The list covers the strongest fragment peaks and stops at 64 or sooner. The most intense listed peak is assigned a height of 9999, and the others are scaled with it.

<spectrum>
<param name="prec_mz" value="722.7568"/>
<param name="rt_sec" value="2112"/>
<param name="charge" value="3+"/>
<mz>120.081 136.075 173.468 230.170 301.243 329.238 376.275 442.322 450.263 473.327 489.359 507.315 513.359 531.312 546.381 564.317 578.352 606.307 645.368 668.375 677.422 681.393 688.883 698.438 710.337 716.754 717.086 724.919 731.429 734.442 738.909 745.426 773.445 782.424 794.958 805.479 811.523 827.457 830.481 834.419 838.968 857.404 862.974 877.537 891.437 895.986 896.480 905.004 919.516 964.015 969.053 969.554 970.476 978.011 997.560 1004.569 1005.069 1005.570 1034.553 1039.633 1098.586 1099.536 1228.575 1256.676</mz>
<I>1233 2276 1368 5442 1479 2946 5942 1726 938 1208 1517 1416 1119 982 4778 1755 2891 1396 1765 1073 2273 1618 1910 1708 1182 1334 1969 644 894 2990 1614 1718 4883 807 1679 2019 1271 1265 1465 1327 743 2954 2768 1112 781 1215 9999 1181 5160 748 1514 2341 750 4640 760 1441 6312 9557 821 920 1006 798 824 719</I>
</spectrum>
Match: (tmt)-VIAGQLVEVESLVAMK(tmt) plus a sodium ion in place of a proton (+21.982 Da), site not determined
Confidence: 90%
Competing matches: none in contention
Species: Chaetomium thermophilum; Observed mass: 2165.249 Da
Assigned peaks: 230.17: intact tag, 301.24: a1+, 329.24: b1+, 376.28: y1+, 442.32: b2+, 507.32: y2+, 513.36: b3+, 564.32: y8++, 578.35: y3+, 677.42: y4+, 698.44: b5+, 716.75: parent-H2O+++, 717.09: parent-NH3+++, 811.52: b6+, 827.46: y13++, 862.97: y14++, 877.54: y6+, 919.52: y15++, 1039.63: b8+, 1256.68: y9+

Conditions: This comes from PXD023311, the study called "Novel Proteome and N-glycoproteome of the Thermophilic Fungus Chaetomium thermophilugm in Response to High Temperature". Organism: Thermochaetoides thermophila. The study asks how the thermophilic fungus Chaetomium thermophilum adapts to high temperature. Mycelia grown for 3 days at the minimum, optimum and maximum growth temperatures (30, 50 and 55 °C) were compared by TMT-labelled quantitative proteomics and HILIC-enriched N-glycoproteomics. Digestion was done with trypsin. Instrument = Q Exactive Plus; fragmentation = HCD.